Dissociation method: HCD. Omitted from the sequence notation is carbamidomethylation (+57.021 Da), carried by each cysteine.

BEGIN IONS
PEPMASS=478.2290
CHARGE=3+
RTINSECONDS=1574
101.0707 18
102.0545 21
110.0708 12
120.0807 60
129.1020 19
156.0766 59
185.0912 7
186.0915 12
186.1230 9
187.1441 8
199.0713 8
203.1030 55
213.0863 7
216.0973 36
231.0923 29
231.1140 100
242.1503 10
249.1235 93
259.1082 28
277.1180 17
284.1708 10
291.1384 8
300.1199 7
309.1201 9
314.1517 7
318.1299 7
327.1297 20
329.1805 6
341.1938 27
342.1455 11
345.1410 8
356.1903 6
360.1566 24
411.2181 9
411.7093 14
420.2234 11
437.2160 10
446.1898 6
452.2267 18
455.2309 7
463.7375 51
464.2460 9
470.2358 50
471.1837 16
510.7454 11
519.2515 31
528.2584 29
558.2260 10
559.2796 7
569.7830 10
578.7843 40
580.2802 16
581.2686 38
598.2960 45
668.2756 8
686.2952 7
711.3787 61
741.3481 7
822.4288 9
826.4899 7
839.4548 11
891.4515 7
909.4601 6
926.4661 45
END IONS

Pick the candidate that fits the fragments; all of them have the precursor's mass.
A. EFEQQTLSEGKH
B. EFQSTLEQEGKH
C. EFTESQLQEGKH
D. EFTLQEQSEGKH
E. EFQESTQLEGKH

It's C: EFTESQLQEGKH.

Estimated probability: 99%
Annotation:
- imm(Q), 101.0707
- a1, 102.0545
- imm(H), 110.0708
- imm(F), 120.0807
- y1, 156.0766
- int(GK), 186.1230
- int(SQ), 216.0973
- int(QL), 242.1503
- a2, 249.1235
- b2-H2O, 259.1082
- b2, 277.1180
- y2, 284.1708
- y5-NH3 2+, 291.1384
- int(TES-H2O), 300.1199
- int(TES), 318.1299
- int(ESQ-H2O), 327.1297
- int(SQL), 329.1805
- y3, 341.1938
- int(ESQ), 345.1410
- y6 2+, 356.1903
- b3-H2O, 360.1566
- y7-H2O 2+, 411.2181
- y7-NH3 2+, 411.7093
- y7 2+, 420.2234
- int(TESQ), 446.1898
- y4-H2O, 452.2267
- y8-NH3 2+, 455.2309
- y8 2+, 463.7375
- y4, 470.2358
- y9-H2O 2+, 519.2515
- y9 2+, 528.2584
- y10-H2O 2+, 569.7830
- y10 2+, 578.7843
- y5-H2O, 580.2802
- y5-NH3, 581.2686
- y5, 598.2960
- y6, 711.3787
- y8, 926.4661